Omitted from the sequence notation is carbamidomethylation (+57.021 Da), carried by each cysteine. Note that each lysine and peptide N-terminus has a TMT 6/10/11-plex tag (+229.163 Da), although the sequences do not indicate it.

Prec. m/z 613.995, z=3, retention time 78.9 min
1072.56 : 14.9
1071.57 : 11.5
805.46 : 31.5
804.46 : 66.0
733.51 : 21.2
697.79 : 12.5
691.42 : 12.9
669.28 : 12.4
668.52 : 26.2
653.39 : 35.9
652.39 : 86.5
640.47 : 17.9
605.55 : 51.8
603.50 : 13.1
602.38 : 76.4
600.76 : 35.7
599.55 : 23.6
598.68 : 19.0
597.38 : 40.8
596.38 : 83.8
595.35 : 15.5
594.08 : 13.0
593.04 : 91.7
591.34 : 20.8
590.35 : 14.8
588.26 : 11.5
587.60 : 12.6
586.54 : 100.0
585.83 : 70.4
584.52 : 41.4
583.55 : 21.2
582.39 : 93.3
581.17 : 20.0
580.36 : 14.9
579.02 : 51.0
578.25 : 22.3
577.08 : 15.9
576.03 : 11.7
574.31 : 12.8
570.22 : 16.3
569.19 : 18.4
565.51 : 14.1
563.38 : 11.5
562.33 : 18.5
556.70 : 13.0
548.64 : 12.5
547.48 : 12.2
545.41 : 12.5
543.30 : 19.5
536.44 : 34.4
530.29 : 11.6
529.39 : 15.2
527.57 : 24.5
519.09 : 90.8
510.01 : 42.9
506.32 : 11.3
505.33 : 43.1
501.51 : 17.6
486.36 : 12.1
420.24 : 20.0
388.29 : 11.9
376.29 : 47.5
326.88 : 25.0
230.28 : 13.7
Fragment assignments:
376.29	y1
505.33	y2
652.39	y3
326.88	y3^2
519.09	y7^2
588.26	b4
804.46	b6
545.41	b9^2
668.52	b11^2
536.44	b9-H2O^2
585.83	b10-H2O^2
506.32	y2 isotope
653.39	y3 isotope
805.46	b6 isotope
Top hit: GLTSSEPTSVM[+15.9949]EK 98%
PTMs: oxidation on M11 | Elemental formula: C72[13C]8H136N16[15N]2O28S | Calculated mass: 1838.9701 Da | Matched intensity: 31% | Bonds covered: 6 of 12 | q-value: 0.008 | Protein match: Collagen alpha-1(XII) chain (Col12a1, Q60847) | Measured neutral mass: 1838.963 Da | Order not fixed by the main ion series: G1-S4, S5-E6, P7-S9

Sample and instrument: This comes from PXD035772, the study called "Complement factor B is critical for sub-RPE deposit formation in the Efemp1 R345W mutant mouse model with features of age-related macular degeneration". Biological source: Mus musculus. Protein digestion was performed with trypsin. The peptide ions were fragmented by CID; the mass spectrometer was Orbitrap Fusion Lumos. MS2 resolution: low (0.5 m/z tolerance).